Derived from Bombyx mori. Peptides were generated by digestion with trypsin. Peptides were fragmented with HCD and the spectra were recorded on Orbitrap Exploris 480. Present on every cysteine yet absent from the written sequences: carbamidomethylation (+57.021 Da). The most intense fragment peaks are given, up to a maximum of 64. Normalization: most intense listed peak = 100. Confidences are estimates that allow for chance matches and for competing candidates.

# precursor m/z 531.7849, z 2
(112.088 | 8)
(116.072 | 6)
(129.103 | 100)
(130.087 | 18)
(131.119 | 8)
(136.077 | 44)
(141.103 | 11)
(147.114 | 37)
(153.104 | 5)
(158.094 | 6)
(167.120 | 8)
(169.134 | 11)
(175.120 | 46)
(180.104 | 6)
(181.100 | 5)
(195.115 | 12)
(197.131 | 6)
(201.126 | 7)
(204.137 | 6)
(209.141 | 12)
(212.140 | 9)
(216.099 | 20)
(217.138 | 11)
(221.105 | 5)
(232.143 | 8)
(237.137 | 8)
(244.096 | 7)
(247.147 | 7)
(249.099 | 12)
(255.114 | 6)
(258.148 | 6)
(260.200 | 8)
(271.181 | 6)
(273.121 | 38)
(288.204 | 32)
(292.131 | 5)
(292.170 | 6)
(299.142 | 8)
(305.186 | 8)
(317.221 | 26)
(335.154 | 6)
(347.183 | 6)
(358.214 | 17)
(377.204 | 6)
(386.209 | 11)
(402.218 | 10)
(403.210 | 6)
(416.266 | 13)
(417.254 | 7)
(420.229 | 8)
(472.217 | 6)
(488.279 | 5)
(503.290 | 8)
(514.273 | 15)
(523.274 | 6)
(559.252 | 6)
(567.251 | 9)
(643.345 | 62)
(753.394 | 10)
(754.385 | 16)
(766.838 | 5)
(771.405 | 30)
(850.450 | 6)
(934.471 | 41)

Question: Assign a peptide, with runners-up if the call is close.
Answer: KYQPEEIR (99%)

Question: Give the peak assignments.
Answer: {"y5": 643.35, "y1": 175.12, "imm Y": 136.08, "y7": 934.47, "y2": 288.20, "y6": 771.41, "y6-NH3": 754.39, "y6^2": 386.21, "y6-H2O": 753.39, "b3-H2O": 402.22, "b3": 420.23, "imm R-NH3": 112.09, "y3": 417.25, "precursor-NH3^2": 523.27, "y1-NH3": 158.09, "b2": 292.17, "y2-NH3": 271.18, "y6-H2O^2": 377.20}

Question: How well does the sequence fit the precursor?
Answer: By calculation the m/z is 531.7826, which means an error of +4.4 ppm.